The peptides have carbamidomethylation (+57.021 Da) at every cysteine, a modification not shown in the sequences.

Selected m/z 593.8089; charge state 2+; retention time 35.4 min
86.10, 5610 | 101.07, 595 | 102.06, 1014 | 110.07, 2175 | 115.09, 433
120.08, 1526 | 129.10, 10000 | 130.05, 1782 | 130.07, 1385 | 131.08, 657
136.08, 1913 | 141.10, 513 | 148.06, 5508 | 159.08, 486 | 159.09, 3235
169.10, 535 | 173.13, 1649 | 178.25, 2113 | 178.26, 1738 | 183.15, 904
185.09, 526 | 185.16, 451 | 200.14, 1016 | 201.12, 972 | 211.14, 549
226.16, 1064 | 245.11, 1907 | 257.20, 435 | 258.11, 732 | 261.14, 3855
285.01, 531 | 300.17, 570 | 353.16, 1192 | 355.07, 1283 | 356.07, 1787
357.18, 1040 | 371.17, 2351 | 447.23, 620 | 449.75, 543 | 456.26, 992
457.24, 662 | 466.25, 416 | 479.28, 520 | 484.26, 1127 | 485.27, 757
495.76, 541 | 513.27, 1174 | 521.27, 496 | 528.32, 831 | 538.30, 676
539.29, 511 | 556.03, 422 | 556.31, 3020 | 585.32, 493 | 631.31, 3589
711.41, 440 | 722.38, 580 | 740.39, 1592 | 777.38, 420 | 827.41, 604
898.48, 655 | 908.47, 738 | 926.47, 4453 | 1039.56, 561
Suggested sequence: AKQEVPSWLE
How sure: confident
Modified residues: none
Calculated mass: 1185.6030 Da
Precursor mass error: +0.2 ppm
Matched intensity: 54%
Cleavages seen: 6 of 9
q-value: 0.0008
Precursor neutral mass: 1185.603 Da
Order taken from the database: A1-K2, Q3-E4, P6-S7
Fragment annotation:
86.10, 5610 = imm L/I | 101.07, 595 = imm Q | 102.06, 1014 = imm E | 110.07, 2175 = n/a | 115.09, 433 = n/a
120.08, 1526 = n/a | 129.10, 10000 = n/a | 130.05, 1782 = y1-H2O | 130.07, 1385 = n/a | 131.08, 657 = n/a
136.08, 1913 = n/a | 141.10, 513 = n/a | 148.06, 5508 = y1 | 159.08, 486 = n/a | 159.09, 3235 = imm W
169.10, 535 = n/a | 173.13, 1649 = n/a | 178.25, 2113 = n/a | 178.26, 1738 = n/a | 183.15, 904 = n/a
185.09, 526 = int(PS) | 185.16, 451 = n/a | 200.14, 1016 = b2 | 201.12, 972 = n/a | 211.14, 549 = n/a
226.16, 1064 = n/a | 245.11, 1907 = n/a | 257.20, 435 = n/a | 258.11, 732 = int(QE) | 261.14, 3855 = y2
285.01, 531 = n/a | 300.17, 570 = int(WL) | 353.16, 1192 = int(PSW-H2O) | 355.07, 1283 = n/a | 356.07, 1787 = n/a
357.18, 1040 = int(QEV) | 371.17, 2351 = int(PSW) | 447.23, 620 = y3 | 449.75, 543 = n/a | 456.26, 992 = n/a
457.24, 662 = b4 | 466.25, 416 = n/a | 479.28, 520 = n/a | 484.26, 1127 = int(PSWL) | 485.27, 757 = int(KQEV)
495.76, 541 = n/a | 513.27, 1174 = n/a | 521.27, 496 = n/a | 528.32, 831 = a5 | 538.30, 676 = b5-H2O
539.29, 511 = b5-NH3 | 556.03, 422 = n/a | 556.31, 3020 = b5 | 585.32, 493 = n/a | 631.31, 3589 = y5
711.41, 440 = n/a | 722.38, 580 = b7-H2O | 740.39, 1592 = b7 | 777.38, 420 = n/a | 827.41, 604 = n/a
898.48, 655 = a8 | 908.47, 738 = b8-H2O | 926.47, 4453 = b8 | 1039.56, 561 = b9

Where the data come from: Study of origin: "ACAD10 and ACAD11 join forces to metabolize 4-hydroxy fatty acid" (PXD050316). This sample is of Homo sapiens origin. Conditions of this sample: material: cell lysate affinity pull-down; extract: anti-HA pull-down. The digest was prepared with Glu-C. Instrument: Orbitrap Fusion Lumos (fragmentation by HCD).